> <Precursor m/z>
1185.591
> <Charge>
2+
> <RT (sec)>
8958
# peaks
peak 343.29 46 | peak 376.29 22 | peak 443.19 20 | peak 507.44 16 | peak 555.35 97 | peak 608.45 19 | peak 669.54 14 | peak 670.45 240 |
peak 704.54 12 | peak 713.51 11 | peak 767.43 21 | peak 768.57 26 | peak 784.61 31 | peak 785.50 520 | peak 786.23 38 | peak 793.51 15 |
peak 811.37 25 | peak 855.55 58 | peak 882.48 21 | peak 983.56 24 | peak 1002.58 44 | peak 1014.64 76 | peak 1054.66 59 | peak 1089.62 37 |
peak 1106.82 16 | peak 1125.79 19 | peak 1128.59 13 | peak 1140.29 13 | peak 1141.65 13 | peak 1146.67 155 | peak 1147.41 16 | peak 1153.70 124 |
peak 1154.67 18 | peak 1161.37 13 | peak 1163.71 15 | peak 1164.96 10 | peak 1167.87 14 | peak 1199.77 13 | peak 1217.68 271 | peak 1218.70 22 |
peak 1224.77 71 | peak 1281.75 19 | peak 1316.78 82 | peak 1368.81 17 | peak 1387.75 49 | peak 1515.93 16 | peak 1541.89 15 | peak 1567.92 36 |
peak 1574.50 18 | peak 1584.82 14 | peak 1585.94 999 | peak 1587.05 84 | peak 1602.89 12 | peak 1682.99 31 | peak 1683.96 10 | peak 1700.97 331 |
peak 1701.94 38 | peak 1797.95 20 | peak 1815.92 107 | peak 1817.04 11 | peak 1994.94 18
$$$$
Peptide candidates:
#1 [+229.1629]-LPDDDPTAVAGSFSC[+57.0215]TMK[+229.1629], confident
Modifications: a TMT 6/10/11-plex tag on the N-terminus, carbamidomethylation on C15 and a TMT 6/10/11-plex tag on K18
Chemical formula: C96[13C]8H166N22[15N]2O34S2
Theoretical neutral mass: 2369.1649 Da
Share of listed intensity explained: 91%
Cleavages seen: 16 of 17
Protein match: Coatomer subunit gamma-2 (COPG2, Q9UBF2)
Location: 709-726
Taxon: Homo sapiens
Peak identities: b1 343.29; y1 376.29; y2 507.44; b3 555.35; y3 608.45; b4 670.45; b5-18 767.43; y4 768.57; y13-18^2 784.61; b5 785.50; y5 855.55; b6 882.48; b7 983.56; y6 1002.58; y17^2 1014.64; b8 1054.66; y7 1089.62; y8 1146.67; b9 1153.70; b9+i 1154.67; y9 1217.68; y9+i 1218.70; b10 1224.77; b11 1281.75; y10 1316.78; b12 1368.81; y11 1387.75; y13-18 1567.92; y13 1585.94; y13+i 1587.05; b14 1602.89; y14-18 1682.99; y14 1700.97; y14+i 1701.94; y15-18 1797.95; y15 1815.92; y15+i 1817.04

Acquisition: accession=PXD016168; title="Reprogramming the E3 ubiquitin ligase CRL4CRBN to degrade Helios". In terms of species, the sample is from Homo sapiens. Experimental condition: run type: fraction series; strain: Jurkat; material: cells; health: T-cell acute lymphoblastic leukemia cell line; time: 4 hours; tmt channels: vehicle (DMSO) x3, ALV1 1 µM, ALV2 1 µM; fraction: 18. Protease for the digest: trypsin. Instrument used: Orbitrap Fusion Lumos. Fragmentation used: CID. Low-resolution MS/MS; allow 0.5 m/z on fragment masses.